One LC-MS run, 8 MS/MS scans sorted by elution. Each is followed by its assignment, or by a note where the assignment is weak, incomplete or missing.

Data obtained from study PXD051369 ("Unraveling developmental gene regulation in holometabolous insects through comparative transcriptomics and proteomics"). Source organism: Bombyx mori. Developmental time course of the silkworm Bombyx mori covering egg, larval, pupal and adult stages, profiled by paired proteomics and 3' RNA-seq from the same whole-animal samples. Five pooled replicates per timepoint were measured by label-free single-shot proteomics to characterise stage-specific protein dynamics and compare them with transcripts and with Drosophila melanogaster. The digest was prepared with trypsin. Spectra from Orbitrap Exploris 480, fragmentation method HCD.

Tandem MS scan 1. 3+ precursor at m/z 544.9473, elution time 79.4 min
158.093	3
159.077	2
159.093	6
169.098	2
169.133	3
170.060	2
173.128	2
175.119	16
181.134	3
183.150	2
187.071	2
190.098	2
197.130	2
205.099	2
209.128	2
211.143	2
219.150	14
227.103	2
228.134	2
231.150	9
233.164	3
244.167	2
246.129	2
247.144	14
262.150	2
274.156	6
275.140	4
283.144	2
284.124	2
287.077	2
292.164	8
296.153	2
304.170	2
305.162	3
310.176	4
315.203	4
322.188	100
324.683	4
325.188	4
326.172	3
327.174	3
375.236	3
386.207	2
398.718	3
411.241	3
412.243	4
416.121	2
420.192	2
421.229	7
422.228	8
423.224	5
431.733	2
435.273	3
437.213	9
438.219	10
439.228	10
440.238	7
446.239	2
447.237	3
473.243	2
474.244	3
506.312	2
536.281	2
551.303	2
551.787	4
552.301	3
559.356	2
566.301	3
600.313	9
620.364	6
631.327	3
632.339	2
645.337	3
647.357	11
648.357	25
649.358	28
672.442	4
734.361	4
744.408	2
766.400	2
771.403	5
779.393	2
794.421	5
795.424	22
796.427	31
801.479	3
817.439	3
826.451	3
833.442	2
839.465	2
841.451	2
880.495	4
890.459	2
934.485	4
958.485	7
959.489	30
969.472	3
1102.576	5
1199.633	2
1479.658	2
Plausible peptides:
* VFGEPPATVTWHYK at M+1: 0.90
Peak labels:
mz,ion
159.093,immonium W
219.150,a2
247.144,b2
292.164,y2-H2O
304.170,b3
310.176,y2
447.237,y3
551.787,y9^2
600.313,y10^2
734.361,y5
833.442,y6
934.485,y7
1102.576,y9
1199.633,y10

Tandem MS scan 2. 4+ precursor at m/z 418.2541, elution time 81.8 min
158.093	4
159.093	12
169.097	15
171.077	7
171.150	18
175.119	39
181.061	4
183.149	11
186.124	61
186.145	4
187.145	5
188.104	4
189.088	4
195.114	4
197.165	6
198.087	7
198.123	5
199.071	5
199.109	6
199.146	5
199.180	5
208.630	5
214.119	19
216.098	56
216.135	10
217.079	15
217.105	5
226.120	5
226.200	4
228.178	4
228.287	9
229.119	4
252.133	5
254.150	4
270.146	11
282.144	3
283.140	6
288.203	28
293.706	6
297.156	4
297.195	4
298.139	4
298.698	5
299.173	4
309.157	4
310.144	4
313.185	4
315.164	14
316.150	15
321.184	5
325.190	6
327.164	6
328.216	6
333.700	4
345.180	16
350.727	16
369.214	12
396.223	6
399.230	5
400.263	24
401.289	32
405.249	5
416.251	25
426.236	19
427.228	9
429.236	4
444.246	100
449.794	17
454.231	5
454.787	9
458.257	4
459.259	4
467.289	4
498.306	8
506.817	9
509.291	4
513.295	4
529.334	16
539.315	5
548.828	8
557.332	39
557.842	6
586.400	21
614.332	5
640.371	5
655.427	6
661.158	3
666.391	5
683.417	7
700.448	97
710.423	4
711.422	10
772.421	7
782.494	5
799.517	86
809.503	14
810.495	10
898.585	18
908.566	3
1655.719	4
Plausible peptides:
* KSEVITNVVNK[Carbamidomethyl]LIR: 0.90
Peak labels:
mz,ion
158.093,y1-NH3
171.150,internal-VV-CO
175.119,y1
186.124,internal-NV-CO
188.104,internal-TN-CO
198.087,internal-TN-H2O
198.123,b2-H2O
199.109,b2-NH3
199.146,internal-VV
214.119,internal-NV
216.098,internal-TN
216.135,b2
229.119,internal-EV
288.203,y2
293.706,y4^2
298.139,internal-SEV-H2O
313.185,internal-NVV
316.150,internal-SEV
321.184,b6-NH3^2
327.164,b3-H2O
345.180,b3
350.727,y5^2
400.263,y6^2
401.289,y3
416.251,a4
426.236,b4-H2O
427.228,internal-NVVN
429.236,internal-SEVI
444.246,b4
449.794,y7^2
498.306,y8-NH3^2
506.817,y8^2
529.334,a5
539.315,b5-H2O
548.828,y9-NH3^2
557.332,b5
586.400,y4
640.371,b6-H2O
683.417,y5-NH3
700.448,y5
772.421,b7
782.494,y6-NH3
799.517,y6
898.585,y7

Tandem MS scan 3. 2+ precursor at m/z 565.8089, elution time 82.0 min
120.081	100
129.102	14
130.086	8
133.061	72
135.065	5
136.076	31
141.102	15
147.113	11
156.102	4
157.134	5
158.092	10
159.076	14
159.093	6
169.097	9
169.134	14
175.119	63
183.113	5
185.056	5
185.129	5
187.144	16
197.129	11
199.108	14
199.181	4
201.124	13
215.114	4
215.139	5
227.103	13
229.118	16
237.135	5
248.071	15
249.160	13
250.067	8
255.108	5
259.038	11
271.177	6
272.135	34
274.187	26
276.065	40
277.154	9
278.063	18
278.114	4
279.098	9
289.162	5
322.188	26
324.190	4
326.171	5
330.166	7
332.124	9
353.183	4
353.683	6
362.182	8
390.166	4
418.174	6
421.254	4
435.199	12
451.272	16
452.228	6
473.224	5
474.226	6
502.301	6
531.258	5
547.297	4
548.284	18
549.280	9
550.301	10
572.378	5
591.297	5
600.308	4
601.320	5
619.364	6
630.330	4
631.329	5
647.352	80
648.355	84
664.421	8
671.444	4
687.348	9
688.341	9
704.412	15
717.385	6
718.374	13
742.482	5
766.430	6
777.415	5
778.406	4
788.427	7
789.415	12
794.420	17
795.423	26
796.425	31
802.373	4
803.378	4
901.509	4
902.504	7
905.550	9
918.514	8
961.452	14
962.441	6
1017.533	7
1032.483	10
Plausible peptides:
* LDLATN[Deamidated]IDVR: 0.85
* something else: 0.15
Peak labels:
mz,ion
158.092,y1-NH3
175.119,y1
201.124,a2
229.118,b2
274.187,y2
324.190,b3-H2O
502.301,y4
600.308,y5-NH3
718.374,y6
789.415,y7
902.504,y8
1017.533,y9

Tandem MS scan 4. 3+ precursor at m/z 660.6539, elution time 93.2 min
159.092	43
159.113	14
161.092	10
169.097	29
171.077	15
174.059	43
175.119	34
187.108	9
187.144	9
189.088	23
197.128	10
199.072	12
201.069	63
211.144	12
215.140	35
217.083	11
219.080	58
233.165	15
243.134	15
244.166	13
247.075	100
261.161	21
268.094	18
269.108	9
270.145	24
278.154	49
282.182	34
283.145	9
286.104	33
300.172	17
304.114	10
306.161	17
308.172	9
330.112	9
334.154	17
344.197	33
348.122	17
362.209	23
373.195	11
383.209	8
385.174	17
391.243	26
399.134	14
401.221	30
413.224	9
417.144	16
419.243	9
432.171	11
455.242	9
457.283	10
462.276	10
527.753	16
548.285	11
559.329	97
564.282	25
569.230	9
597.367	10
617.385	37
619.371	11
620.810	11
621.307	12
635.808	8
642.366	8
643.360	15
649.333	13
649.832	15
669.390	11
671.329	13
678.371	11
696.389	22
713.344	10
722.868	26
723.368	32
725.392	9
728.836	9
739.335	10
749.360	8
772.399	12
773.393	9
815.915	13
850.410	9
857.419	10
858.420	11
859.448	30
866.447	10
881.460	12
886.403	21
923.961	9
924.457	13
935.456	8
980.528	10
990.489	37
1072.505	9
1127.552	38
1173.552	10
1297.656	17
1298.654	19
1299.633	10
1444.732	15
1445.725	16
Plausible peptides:
* MDTSVFGLHMYHPALMK at M+2: 0.99
Peak labels:
mz,ion
219.080,a2
247.075,b2
278.154,y2
282.182,internal-PAL
286.104,internal-DTS-H2O
304.114,internal-DTS
308.172,internal-GLH
330.112,b3-H2O
348.122,b3
391.243,y3
413.224,internal-PALM
417.144,b4-H2O
419.243,internal-HPAL
432.171,internal-HMY
455.242,internal-FGLH
462.276,y4
559.329,y5
564.282,y9^2
569.230,internal-HMYH
649.333,y11^2
649.832,y11^2 13C
696.389,y6
722.868,y12^2
723.368,y12^2 13C
772.399,y13^2
815.915,y14^2
859.448,y7
866.447,y15^2
923.961,y16^2
924.457,y16^2 13C
990.489,y8
1127.552,y9
1297.656,y11
1298.654,y11 13C
1444.732,y12
1445.725,y12 13C

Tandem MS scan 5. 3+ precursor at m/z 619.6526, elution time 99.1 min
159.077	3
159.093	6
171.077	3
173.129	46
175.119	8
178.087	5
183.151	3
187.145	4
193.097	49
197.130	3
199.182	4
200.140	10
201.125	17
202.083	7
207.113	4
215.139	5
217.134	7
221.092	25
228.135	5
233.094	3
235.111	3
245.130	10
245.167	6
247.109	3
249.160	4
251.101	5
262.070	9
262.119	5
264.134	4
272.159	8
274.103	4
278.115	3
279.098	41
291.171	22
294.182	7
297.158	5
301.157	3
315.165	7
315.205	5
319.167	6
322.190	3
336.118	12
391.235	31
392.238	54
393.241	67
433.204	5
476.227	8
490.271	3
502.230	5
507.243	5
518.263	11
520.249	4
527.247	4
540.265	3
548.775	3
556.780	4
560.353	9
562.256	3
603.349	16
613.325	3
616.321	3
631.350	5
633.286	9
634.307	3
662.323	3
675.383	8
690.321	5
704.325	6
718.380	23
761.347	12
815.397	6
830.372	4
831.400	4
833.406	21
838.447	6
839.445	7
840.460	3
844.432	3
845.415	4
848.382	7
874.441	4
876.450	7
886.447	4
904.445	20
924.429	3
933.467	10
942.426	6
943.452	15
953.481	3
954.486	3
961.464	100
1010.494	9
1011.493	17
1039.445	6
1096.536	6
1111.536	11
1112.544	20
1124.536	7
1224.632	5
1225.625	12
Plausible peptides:
* [Acetyl]-LYNSILTGDYDSAVRK: 0.35
* something else: 0.65
Peak labels:
mz,ion
291.171,a2
301.157,b2-H2O
319.167,b2
433.204,b3
502.230,b4-H2O
520.249,b4
560.353,y5
675.383,y6
838.447,y7
953.481,y8
954.486,y8 13C
1010.494,y9
1111.536,y10
1224.632,y11

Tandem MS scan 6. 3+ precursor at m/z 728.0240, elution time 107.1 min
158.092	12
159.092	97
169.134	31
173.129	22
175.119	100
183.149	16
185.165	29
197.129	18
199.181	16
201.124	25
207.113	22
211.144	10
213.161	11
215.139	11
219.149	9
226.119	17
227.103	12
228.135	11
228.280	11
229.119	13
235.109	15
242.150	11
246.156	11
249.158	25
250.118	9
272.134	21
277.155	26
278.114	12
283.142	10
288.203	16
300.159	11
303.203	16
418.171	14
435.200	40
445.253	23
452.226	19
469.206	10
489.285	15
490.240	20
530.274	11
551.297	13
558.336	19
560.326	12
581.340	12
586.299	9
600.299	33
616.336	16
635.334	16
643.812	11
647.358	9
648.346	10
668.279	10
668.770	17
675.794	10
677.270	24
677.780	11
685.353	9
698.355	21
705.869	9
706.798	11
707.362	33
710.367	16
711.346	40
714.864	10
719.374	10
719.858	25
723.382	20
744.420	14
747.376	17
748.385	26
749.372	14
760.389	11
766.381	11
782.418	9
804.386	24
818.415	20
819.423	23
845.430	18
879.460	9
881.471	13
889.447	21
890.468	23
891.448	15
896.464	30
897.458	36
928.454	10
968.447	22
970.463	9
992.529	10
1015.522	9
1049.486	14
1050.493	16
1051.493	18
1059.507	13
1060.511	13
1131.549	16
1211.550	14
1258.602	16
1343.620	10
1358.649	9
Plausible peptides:
* LRPVDWEYAC[Carbamidomethyl]AAMEQLAR at M+3: 0.99
Peak labels:
mz,ion
158.092,y1-NH3
159.092,immonium W
175.119,y1
246.156,y2
300.159,y5-NH3^2
530.274,b8^2
581.340,b5
616.336,y5
747.376,y6
748.385,y6 13C
818.415,y7
819.423,y7 13C
889.447,y8
896.464,b7
1049.486,y9
1050.493,y9 13C
1051.493,y9 13C2
1059.507,b8
1060.511,b8 13C
1343.620,b11-H2O

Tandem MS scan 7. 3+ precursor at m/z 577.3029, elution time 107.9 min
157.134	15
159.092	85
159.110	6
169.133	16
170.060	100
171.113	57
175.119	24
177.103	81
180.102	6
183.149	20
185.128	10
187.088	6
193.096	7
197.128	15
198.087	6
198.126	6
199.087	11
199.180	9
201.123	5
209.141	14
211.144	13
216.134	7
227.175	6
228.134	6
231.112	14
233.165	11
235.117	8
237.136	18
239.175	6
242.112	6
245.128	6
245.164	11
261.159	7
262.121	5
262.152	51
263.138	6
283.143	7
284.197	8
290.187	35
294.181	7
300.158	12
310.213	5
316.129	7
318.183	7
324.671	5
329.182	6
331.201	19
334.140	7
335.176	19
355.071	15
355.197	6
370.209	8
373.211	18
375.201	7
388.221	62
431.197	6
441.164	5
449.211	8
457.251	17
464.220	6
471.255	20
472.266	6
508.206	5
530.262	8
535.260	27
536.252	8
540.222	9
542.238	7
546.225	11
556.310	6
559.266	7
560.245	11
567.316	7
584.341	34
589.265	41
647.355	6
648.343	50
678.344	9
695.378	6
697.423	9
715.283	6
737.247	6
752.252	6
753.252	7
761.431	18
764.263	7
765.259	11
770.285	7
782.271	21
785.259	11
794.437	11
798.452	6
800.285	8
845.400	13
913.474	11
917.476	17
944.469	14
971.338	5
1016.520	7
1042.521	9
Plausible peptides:
* FGEPVISGFVQSYGLK at M+2: 0.60
* something else: 0.40
Peak labels:
mz,ion
159.110,y3^2
177.103,a2
187.088,b2-H2O
316.129,b3-H2O
334.140,b3
431.197,b4
471.255,y8^2
530.262,b5
567.316,y5
678.344,y6-NH3
695.378,y6
794.437,y7

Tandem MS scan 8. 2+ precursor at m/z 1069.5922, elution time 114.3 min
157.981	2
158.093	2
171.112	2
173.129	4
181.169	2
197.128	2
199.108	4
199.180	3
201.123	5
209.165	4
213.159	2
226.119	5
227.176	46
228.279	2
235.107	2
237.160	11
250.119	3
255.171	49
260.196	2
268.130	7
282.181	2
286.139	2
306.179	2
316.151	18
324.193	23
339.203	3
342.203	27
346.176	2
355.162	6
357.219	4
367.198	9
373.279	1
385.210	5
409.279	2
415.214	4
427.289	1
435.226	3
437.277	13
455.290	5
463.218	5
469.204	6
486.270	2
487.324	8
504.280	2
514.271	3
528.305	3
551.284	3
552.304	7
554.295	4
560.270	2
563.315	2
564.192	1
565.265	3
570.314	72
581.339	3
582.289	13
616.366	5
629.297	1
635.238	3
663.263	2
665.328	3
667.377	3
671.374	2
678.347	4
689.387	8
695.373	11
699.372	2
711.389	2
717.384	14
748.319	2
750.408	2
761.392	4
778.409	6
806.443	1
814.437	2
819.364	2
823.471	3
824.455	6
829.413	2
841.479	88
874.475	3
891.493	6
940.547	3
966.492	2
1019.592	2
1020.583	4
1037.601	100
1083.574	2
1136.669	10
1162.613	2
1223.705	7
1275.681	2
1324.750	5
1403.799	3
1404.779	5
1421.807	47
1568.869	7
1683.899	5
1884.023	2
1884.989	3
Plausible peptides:
* [Acetyl]-IVSLDFPTSVPVPQENLIK: 0.85
* something else: 0.15
Peak labels:
mz,ion
171.112,internal-PT-CO
173.129,internal-SL-CO
197.128,internal-VP
199.108,internal-PT
201.123,internal-SL
226.119,internal-PQ
227.176,a2
237.160,b2-H2O
255.171,b2
260.196,y2
268.130,internal-PTS-H2O
286.139,internal-PTS
316.151,internal-SLD
324.193,b3-H2O
342.203,b3
346.176,internal-FPT
355.162,internal-PQE
373.279,y3
385.210,internal-PTSV
427.289,a4
437.277,b4-H2O
455.290,b4
463.218,internal-SLDF
469.204,internal-PQEN
487.324,y4
551.284,internal-PVPQE
552.304,b5-H2O
570.314,b5
582.289,internal-PQENL
616.366,y5
665.328,internal-PVPQEN
689.387,a6
695.373,internal-PQENLI
699.372,b6-H2O
717.384,b6
814.437,b7
823.471,y7-H2O
824.455,y7-NH3
841.479,y7
940.547,y8
1019.592,y9-H2O
1020.583,y9-NH3
1037.601,y9
1083.574,b10-H2O
1136.669,y10
1223.705,y11
1324.750,y12
1403.799,y13-H2O
1404.779,y13-NH3
1421.807,y13
1568.869,y14
1683.899,y15
1884.023,y17